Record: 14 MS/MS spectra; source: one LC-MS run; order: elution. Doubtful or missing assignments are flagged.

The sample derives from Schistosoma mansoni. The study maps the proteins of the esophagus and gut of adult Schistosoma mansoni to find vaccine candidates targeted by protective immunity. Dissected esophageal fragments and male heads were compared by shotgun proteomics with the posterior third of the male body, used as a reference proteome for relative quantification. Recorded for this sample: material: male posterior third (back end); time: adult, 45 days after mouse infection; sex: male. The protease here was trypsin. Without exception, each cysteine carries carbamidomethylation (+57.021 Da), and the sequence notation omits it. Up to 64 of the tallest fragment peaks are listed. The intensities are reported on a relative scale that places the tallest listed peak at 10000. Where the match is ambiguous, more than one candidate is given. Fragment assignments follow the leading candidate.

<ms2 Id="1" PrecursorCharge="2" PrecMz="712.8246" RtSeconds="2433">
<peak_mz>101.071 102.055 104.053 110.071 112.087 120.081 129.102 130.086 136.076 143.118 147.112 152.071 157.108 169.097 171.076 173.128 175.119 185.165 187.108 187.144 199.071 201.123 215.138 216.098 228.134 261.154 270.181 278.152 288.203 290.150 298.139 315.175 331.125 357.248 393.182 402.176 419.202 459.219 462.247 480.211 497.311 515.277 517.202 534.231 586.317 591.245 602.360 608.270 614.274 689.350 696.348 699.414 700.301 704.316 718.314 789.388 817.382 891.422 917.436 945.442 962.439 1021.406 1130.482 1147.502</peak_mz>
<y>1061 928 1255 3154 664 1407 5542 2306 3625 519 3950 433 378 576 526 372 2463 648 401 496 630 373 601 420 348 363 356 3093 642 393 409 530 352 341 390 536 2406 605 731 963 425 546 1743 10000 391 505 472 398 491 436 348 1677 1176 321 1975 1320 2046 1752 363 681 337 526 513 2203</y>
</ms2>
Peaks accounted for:
- y1, 147.11
- y2, 278.15
- y3, 393.18
- y4, 480.21
- y5, 608.27
- y8, 891.42
- b3, 419.20
- b4, 534.23
- b6, 718.31
- b7, 817.38
- b8, 945.44
- b10, 1147.50
- y1-H2O, 129.10
- y1-NH3, 130.09
- y5-NH3, 591.25
- b3-NH3, 402.18
- b4-NH3, 517.20
- b6-H2O, 700.30
- b10-NH3, 1130.48
- a7, 789.39
- p-NH3 2+, 704.32
- internal SV-H2O, 169.10
- internal SV, 187.11
- internal QS, 216.10
- internal VQ, 228.13
- internal QSD, 331.13
- internal PSVQSD, 614.27
- imm(Q), 101.07
- imm(M), 104.05
- imm(R-NH3), 112.09
- imm(F), 120.08
Peptide call: RFDDPSVQSDMK
Match probability: 99%
Mods: none
Theoretical neutral mass: 1423.6402 Da
Observed mass: 1423.635 Da

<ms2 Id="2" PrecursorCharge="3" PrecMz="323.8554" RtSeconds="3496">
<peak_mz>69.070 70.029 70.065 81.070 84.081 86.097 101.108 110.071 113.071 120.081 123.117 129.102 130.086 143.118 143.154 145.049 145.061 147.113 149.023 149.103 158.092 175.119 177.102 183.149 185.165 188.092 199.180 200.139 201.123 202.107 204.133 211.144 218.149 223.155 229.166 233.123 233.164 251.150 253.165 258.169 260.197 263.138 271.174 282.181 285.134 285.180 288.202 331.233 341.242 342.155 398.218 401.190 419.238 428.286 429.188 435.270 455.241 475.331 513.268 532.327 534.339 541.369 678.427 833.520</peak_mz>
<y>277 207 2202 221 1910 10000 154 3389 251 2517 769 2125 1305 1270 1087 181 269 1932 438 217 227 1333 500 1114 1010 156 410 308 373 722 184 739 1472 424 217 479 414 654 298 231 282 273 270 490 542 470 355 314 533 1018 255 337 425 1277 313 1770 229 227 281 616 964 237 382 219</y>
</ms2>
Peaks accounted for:
- y1, 147.11
- y2, 218.15
- y3, 331.23
- y4, 428.29
- y5, 541.37
- y6, 678.43
- b2, 145.06
- b4, 429.19
- y1-H2O, 129.10
- y1-NH3, 130.09
- y2-H2O, 200.14
- y2-NH3, 201.12
- a4, 401.19
- internal LP-CO, 183.15
- internal LP, 211.14
- internal HL-CO, 223.16
- internal HL, 251.15
- internal PIA, 282.18
- internal FH, 285.13
- internal GFH, 342.16
- internal FHL, 398.22
- internal GFHL, 455.24
- imm(P), 70.07
- imm(K-NH3), 84.08
- imm(L/I), 86.10
- imm(K), 101.11
- imm(H), 110.07
- imm(F), 120.08
Peptide call: SGFHLPIAK
Match probability: 99%
Mods: none
Theoretical neutral mass: 968.5444 Da
Observed mass: 968.544 Da

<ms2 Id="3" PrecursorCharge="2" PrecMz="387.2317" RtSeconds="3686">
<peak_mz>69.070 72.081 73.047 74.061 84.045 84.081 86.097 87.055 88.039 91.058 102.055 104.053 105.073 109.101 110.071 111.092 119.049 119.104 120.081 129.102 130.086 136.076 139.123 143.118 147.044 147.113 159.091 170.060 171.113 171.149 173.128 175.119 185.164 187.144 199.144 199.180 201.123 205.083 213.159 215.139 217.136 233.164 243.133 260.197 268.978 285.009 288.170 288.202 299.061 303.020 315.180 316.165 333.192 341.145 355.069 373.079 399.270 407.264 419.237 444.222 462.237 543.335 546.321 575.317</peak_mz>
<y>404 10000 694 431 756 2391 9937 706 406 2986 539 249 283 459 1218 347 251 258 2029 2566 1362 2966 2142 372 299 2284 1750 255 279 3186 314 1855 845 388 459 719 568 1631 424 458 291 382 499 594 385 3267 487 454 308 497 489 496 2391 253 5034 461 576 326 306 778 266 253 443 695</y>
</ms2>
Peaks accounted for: no assignments
Peptide call: no confident match
Observed mass: 772.449 Da

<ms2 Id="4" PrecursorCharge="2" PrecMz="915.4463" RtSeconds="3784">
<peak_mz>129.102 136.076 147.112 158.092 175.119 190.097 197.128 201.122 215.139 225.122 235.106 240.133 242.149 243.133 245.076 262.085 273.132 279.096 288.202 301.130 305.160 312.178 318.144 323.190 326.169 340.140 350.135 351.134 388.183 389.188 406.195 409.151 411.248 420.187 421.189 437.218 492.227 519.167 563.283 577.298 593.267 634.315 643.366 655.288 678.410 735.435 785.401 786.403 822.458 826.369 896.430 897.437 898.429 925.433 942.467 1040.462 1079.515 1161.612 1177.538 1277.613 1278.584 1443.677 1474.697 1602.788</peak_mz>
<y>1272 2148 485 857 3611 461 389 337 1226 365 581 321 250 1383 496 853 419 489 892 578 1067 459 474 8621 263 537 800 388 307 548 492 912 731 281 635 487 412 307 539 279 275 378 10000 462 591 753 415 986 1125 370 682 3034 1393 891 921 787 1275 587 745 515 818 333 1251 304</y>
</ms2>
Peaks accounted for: no assignments
Peptide call: not identified
Observed mass: 1828.878 Da

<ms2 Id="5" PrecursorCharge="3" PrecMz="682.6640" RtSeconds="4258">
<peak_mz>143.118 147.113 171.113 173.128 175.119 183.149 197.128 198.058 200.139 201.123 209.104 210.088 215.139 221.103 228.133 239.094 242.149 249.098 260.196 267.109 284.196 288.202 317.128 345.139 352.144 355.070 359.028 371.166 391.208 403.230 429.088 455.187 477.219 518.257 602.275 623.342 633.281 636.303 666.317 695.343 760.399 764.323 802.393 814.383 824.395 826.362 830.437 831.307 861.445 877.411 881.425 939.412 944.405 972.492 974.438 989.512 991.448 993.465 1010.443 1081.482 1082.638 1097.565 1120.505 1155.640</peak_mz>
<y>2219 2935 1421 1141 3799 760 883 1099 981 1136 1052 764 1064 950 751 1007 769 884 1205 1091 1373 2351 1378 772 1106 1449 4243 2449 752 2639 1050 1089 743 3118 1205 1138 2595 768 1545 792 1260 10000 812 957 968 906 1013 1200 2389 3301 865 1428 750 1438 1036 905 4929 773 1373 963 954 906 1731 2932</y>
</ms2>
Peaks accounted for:
- y1, 147.11
- y2, 260.20
- y5, 623.34
- y6, 760.40
- y7, 861.45
- y8, 989.51
- b7, 831.31
- b8, 944.41
- y8-NH3, 972.49
- b3-CH4SO, 352.14
Peptide call: MM(ox)HASEQLLQTHYEALK
Match probability: 55%
Lower-ranked matches: M(ox)MHASEQLLQTHYEALK (prob. 35%)
Observed mass: 2044.970 Da

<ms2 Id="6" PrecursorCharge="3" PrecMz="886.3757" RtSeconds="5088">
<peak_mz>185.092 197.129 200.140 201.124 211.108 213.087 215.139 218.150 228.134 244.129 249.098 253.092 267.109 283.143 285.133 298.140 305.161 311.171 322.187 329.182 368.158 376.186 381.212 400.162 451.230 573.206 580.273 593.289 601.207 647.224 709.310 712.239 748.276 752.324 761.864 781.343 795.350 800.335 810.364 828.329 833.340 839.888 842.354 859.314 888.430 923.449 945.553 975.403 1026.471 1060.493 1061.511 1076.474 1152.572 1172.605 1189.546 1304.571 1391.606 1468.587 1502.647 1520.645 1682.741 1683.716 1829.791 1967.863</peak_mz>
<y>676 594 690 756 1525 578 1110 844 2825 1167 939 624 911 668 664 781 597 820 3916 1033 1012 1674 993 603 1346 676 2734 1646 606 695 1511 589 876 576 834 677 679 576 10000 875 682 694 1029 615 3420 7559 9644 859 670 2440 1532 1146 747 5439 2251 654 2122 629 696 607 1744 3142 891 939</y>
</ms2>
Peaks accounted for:
- y6, 593.29
- y8, 795.35
- b13 2+, 810.36
- b16 2+, 975.40
- y2-NH3, 244.13
- y12-H2O, 1304.57
Peptide call: RM(ox)GYHHQSNAHFHENSDSTGSNK
Match probability: 45%
Observed mass: 2656.105 Da

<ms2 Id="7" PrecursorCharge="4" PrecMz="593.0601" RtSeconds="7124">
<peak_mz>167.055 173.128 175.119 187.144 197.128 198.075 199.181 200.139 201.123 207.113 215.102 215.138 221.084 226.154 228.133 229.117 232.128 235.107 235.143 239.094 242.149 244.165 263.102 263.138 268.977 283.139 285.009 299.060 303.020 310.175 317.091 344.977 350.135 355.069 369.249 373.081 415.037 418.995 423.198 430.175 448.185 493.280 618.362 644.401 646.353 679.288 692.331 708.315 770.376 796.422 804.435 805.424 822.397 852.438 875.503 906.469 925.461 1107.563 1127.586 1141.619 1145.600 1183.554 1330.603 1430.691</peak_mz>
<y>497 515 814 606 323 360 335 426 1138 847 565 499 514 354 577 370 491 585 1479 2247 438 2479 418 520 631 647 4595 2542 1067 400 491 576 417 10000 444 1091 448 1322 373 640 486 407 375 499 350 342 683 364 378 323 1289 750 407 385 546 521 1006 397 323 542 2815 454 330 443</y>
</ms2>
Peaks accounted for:
- y2, 244.17
- y6, 644.40
- y7, 804.44
- b11, 1145.60
- y2-H2O, 226.15
- b11-H2O, 1127.59
Peptide call: KKPNAVSGTFDFSSVCSSIIPK
Match probability: 60%
Observed mass: 2368.211 Da

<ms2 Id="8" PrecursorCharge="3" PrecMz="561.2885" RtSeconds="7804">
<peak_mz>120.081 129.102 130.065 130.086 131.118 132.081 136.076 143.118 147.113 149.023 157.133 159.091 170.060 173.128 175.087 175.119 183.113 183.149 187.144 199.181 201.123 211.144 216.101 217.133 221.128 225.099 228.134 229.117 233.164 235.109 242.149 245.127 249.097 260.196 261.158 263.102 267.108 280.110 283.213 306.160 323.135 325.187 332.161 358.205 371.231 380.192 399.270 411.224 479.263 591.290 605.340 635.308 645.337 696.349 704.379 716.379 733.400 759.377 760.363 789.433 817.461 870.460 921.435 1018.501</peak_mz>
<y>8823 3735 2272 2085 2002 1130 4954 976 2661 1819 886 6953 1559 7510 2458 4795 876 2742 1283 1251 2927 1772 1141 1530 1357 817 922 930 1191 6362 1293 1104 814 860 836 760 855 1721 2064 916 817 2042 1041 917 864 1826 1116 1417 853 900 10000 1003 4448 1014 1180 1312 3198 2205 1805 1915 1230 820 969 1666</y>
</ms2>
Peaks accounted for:
- y1, 147.11
- y2, 261.16
- y6, 759.38
- y6 2+, 380.19
- b2, 242.15
- y1-H2O, 129.10
- y1-NH3, 130.09
- y9-CH4SO, 1018.50
Peptide call: QLVKMHADHM(ox)TINK
Match probability: 50%
Observed mass: 1680.844 Da

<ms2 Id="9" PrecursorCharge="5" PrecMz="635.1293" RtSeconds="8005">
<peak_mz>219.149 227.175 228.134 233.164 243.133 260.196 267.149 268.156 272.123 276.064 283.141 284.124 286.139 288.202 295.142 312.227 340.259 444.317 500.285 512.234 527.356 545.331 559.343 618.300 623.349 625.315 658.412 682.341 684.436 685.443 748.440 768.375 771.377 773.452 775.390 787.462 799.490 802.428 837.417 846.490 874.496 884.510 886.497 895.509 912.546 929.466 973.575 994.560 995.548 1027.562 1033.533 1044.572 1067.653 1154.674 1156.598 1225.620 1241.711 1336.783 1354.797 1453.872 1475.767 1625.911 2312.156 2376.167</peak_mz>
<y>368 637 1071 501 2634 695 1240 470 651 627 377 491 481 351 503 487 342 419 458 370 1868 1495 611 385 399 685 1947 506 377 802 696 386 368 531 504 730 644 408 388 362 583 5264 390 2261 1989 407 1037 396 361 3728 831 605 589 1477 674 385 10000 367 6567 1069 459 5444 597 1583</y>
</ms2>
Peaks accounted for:
- y2, 260.20
- y5, 527.36
- y11, 1225.62
- y13, 1475.77
- y21, 2376.17
- b3, 312.23
- y21-CH4SO, 2312.16
Peptide call: VIVINAADPM(ox)ADKLNDIHDVDTHMPGLLK
Match probability: 55%
Observed mass: 3170.610 Da

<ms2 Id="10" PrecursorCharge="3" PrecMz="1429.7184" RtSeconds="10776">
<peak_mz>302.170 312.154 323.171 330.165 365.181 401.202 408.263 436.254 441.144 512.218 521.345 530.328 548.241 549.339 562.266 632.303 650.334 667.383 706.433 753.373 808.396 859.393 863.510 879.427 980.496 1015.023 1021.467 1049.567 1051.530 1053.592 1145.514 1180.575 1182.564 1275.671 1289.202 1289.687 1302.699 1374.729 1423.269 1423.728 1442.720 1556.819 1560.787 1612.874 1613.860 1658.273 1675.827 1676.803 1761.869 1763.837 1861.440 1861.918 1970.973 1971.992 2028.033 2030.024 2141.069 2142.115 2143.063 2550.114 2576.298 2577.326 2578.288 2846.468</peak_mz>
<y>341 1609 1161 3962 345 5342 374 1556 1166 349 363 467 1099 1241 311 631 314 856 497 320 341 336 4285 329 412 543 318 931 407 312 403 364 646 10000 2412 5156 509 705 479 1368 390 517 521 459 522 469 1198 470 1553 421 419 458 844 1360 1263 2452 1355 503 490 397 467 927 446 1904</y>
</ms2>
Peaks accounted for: no assignments
Peptide call: unknown
Observed mass: 4286.133 Da

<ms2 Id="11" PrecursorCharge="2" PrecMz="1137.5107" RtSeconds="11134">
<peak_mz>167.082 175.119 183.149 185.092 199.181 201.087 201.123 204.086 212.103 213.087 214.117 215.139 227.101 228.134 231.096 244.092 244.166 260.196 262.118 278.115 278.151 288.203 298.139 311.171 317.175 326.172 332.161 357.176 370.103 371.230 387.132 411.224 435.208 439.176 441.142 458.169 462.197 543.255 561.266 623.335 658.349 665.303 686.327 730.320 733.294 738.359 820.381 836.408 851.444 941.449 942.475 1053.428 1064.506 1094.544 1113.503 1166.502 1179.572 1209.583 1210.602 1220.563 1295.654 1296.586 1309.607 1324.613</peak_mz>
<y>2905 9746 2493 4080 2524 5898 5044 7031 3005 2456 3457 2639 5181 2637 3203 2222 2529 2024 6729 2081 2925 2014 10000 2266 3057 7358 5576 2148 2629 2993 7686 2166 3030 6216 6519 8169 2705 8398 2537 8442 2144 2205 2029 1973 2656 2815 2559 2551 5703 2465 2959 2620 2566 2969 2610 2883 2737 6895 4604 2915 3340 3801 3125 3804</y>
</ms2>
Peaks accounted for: no assignments
Peptide call: none found
Observed mass: 2273.007 Da

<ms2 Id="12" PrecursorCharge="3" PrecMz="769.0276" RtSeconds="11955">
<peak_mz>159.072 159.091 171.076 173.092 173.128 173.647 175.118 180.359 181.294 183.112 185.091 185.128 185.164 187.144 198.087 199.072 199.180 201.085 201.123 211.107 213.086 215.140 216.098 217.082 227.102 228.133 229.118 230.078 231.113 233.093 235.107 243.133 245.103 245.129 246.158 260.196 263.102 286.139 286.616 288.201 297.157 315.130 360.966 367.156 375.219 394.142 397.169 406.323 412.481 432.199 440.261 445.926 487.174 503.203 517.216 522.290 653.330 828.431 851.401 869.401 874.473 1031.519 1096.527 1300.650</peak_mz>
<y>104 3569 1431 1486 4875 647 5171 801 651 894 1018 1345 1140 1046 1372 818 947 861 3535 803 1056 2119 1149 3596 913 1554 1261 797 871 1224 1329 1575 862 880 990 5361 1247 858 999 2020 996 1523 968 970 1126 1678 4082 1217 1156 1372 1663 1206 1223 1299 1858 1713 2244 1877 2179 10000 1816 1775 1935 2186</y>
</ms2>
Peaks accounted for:
- y2, 260.20
- y3, 375.22
- y4, 522.29
- y5, 653.33
- y7, 869.40
- y10, 1096.53
- y15 2+, 851.40
- b3, 216.10
- b3-H2O, 198.09
- internal GGI, 228.13
- internal MFD, 394.14
Peptide call: GGTTSEALEDFTGGISEMFDLK
Match probability: 90%
Mods: none
Theoretical neutral mass: 2304.0468 Da
Observed mass: 2304.061 Da

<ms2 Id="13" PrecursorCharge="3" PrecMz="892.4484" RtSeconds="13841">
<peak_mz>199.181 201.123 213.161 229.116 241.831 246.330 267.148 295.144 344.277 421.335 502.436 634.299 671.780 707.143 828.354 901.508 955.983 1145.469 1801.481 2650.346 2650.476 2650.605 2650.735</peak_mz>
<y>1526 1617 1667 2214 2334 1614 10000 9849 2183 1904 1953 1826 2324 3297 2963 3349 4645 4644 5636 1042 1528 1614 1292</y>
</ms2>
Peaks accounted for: no assignments
Peptide call: no reliable match
Observed mass: 2674.323 Da

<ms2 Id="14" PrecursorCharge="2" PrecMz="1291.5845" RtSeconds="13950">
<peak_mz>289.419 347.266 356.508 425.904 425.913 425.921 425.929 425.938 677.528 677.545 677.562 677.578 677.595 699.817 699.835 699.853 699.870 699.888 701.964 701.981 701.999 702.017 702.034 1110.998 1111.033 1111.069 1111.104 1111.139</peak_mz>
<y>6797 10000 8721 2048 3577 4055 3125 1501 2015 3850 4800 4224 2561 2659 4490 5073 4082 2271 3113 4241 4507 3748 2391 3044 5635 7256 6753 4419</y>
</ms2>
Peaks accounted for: no assignments
Peptide call: no confident match
Observed mass: 2581.154 Da